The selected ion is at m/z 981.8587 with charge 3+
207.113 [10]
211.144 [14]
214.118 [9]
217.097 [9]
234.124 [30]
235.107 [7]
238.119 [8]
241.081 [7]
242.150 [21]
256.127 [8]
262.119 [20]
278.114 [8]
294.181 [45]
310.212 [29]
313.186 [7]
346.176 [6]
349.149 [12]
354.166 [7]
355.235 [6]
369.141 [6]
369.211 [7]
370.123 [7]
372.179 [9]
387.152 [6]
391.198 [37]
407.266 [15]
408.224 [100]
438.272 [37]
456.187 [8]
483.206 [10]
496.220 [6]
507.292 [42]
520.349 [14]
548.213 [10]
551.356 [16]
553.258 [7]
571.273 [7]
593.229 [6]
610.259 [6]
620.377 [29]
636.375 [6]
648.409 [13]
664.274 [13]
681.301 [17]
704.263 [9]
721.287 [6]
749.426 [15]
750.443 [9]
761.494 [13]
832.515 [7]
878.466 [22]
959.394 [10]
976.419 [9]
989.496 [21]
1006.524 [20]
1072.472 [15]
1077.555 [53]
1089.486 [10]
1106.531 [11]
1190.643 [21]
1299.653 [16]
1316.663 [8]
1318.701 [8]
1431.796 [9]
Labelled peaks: 294.181 [y2 +FK] | 408.224 [y3 +N] | 507.292 [y4 +V] | 620.377 [y5 +L] | 749.426 [y6 +E] | 878.466 [y7 +E] | 1006.524 [y8 +Q] | 1077.555 [y9 +A] | 1190.643 [y10 +L] | 1318.701 [y11 +Q] | 1431.796 [y12 +L] | 235.107 [b2 +AY] | 349.149 [b3 +N] | 496.220 [b4 +F] | 610.259 [b5 +N] | 681.301 [b6 +A] | 1106.531 [b11] | 1316.663 [b13 +PL] | 391.198 [y3-NH3] | 989.496 [y8-NH3] | 217.097 [b2-H2O] | 593.229 [b5-NH3] | 664.274 [b6-NH3] | 721.287 [b7-NH3] | 976.419 [b10-NH3] | 1089.486 [b11-NH3] | 1299.653 [b13-NH3] | 207.113 [a2] | 211.144 [LP internal] | 214.118 [VN internal] | 234.124 [NF-CO internal] | 242.150 [LQ internal] | 262.119 [NF internal] | 278.114 [YN internal] | 310.212 [LPV internal] | 313.186 [QLA internal] | 354.166 [EEL-H2O internal] | 355.235 [LQL internal] | 369.141 [QEE-H2O internal] | 369.211 [PSAL internal] | 372.179 [EEL internal] | 387.152 [QEE internal] | 407.266 [PLPV internal] | 438.272 [PVLQ internal] | 520.349 [PLPVL internal] | 551.356 [PVLQL internal] | 648.409 [PLPVLQ internal]
Putative IDs:
#1 AYNFNAGPSALPLPVLQLAQEELVNFK (confidence 0.99)
PTMs: none; Elemental formula: C137H211N33O39; Monoisotopic mass: 2942.5542 Da; Error: +0.0 ppm; Intensity explained: 85%; Protein match: Phosphoserine aminotransferase (serC, A0A0B6AZ96); Organism: Priestia megaterium; Order not fixed by the main ion series: A1-Y2, G7-L11, P12-L13, P14-V15, F26-K27

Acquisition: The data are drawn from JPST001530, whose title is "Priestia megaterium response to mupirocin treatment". The sample was taken from Priestia megaterium NBRC 15308 = ATCC 14581. Recorded for this sample: strain: NBRC 15308 (ATCC 14581). The proteins underwent trypsin digestion. Measured on Q Exactive.